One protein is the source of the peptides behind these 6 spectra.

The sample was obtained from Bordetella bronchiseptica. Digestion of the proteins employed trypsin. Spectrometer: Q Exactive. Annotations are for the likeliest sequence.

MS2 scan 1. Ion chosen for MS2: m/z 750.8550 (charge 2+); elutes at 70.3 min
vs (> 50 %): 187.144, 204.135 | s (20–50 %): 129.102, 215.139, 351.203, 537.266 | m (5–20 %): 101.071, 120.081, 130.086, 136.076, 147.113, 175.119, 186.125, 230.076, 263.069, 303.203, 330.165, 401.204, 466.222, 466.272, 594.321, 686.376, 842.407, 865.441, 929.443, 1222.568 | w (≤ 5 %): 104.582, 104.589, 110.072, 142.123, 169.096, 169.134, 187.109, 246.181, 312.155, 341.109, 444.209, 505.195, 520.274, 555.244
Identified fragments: a2 = 187.144, y2 = 204.135, b2 = 215.139, y1-H2O = 129.102, y1 = 147.113, y3 = 303.203, Q immonium = 101.071, y9 = 929.443, y2-H2O = 186.125, Y immonium = 136.076, y1-NH3 = 130.086, y9-CH4SO = 865.441, DN internal = 230.076, y8 = 842.407, y4 = 466.272, y6 = 594.321, b3 = 330.165, y12-CH4SO = 1222.568, b4 = 444.209, y2-NH3 = 187.109, b3-H2O = 312.155, y5-NH3 = 520.274, b5-NH3 = 555.244
Rank 1: TLDNQSTM[+15.9949]GAYVGK
Reliability: high

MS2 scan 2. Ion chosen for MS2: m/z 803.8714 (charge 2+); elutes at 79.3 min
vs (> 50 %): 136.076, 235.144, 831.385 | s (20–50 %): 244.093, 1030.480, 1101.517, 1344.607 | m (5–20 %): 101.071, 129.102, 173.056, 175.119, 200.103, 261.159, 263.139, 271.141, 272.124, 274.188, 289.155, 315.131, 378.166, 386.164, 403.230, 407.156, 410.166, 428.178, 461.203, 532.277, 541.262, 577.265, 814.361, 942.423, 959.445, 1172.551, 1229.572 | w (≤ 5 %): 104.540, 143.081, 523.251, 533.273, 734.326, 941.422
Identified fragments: y7 = 831.385, Y immonium = 136.076, a2 = 235.144, y9 = 1030.480, y10 = 1101.517, DGA internal = 244.093, y13 = 1344.607, DGAA internal = 315.131, y1 = 175.119, y4 = 532.277, y2 = 274.188, y8 = 959.445, y12 = 1229.572, b2 = 263.139, b10-H2O = 942.423, QPSD internal = 428.178, DG internal = 173.056, AAQ internal = 271.141, b3 = 378.166, AQ internal = 200.103, b6 = 577.265, Q immonium = 101.071, y3 = 403.230, y11 = 1172.551, VDG internal = 272.124, y7-NH3 = 814.361, AA internal = 143.081, y6 = 734.326
Rank 1: YVDGAAAQPSDEEVR
Reliability: high

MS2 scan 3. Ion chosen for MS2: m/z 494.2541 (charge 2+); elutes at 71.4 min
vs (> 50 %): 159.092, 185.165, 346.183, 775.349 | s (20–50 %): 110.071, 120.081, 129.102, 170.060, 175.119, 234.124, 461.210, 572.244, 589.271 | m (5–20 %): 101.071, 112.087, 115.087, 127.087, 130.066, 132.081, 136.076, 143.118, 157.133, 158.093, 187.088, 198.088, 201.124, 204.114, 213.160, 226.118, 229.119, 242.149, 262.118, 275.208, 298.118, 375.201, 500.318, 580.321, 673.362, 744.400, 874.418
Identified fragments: y6 = 775.349, W immonium = 159.092, a2 = 185.165, y3 = 346.183, y1 = 175.119, y4 = 461.210, y5 = 589.271, y5-NH3 = 572.244, Q immonium = 101.071, y7 = 874.418, b2 = 213.160, y1-NH3 = 158.093, R-NH3 immonium = 112.087
Rank 1: IVWQDGNR
Reliability: high

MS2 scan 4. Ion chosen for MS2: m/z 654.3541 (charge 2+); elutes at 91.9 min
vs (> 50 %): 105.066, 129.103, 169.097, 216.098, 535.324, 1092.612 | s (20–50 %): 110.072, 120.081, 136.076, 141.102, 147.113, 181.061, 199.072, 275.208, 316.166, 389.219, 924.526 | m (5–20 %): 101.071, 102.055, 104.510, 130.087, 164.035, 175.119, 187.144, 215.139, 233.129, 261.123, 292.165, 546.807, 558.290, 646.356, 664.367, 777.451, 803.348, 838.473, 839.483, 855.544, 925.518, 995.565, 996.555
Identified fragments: y1-H2O = 129.103, y4 = 535.324, b2 = 216.098, y9 = 1092.612, PA internal = 169.097, PA-CO internal = 141.102, Y immonium = 136.076, PAF internal = 316.166, PYK internal = 389.219, y1 = 147.113, F immonium = 120.081, y2 = 275.208, y7 = 924.526, b2-NH3 = 199.072, y6 = 777.451, y8 = 995.565, y5-H2O = 646.356, PY internal = 261.123, Q immonium = 101.071, y1-NH3 = 130.087, y9^2 = 546.807, YK internal = 292.165, PAFLE internal = 558.290, PY-CO internal = 233.129, E immonium = 102.055, y5 = 664.367
Rank 1: SQPAFLEPYKK
Reliability: high

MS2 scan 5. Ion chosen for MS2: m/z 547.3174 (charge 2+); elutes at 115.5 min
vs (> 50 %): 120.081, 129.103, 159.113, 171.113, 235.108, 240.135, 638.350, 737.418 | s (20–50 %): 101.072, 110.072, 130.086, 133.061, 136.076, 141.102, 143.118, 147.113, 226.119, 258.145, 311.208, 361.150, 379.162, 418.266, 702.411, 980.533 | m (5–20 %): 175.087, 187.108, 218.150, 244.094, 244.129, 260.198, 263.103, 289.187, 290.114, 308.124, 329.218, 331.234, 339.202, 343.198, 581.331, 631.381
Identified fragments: b2 = 171.113, y6 = 638.350, y7 = 737.418, b3-H2O = 240.135, y1-H2O = 129.103, SV-CO internal = 159.113, b3 = 258.145, y1 = 147.113, Y immonium = 136.076, GSV-H2O internal = 226.119, y1-NH3 = 130.086, a2 = 143.118, y10 = 980.533, y4 = 418.266, GYSA internal = 379.162, y2 = 260.198, SV internal = 187.108, b4-H2O = 339.202, GYS-H2O internal = 290.114, y3 = 331.234, GSVV internal = 343.198, GSV internal = 244.129, GYS internal = 308.124, y5 = 581.331
Rank 1: LGSVVGYSAIK
Reliability: high

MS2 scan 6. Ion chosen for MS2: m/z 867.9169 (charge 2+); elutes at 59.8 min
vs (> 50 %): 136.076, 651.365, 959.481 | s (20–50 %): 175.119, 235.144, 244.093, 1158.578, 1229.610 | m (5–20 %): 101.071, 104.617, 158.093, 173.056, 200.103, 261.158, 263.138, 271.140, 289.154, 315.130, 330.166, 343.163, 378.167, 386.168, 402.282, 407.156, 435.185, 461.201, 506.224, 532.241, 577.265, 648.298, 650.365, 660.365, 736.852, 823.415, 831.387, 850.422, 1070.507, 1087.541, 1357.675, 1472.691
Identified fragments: y8 = 959.481, Y immonium = 136.076, a2 = 235.144, y10 = 1158.578, y11 = 1229.610, DGA internal = 244.093, y9 = 1087.541, DGAA internal = 315.130, y14 = 1472.691, AQ internal = 200.103, y5 = 660.365, y9-NH3 = 1070.507, AAQ internal = 271.140, b2 = 263.138, b5 = 506.224, b6 = 577.265, b3 = 378.167, y3 = 402.282, b7 = 648.298, DG internal = 173.056, Q immonium = 101.071, y14^2 = 736.852, b4 = 435.185, y13 = 1357.675, VDGA internal = 343.163
Rank 1: YVDGAAAQPSDEEVRK
Reliability: high

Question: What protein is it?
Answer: Receptor family ligand-binding protein (L490_1548, A0ABR4R950).

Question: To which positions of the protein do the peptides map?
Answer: SQPAFLEPYKK (39-49), IVWQDGNR (132-139), LGSVVGYSAIK (306-316), TLDNQSTMGAYVGK (354-367), YVDGAAAQPSDEEVR (382-396), YVDGAAAQPSDEEVRK (382-397).

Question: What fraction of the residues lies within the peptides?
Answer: 60 of 402 residues (15%).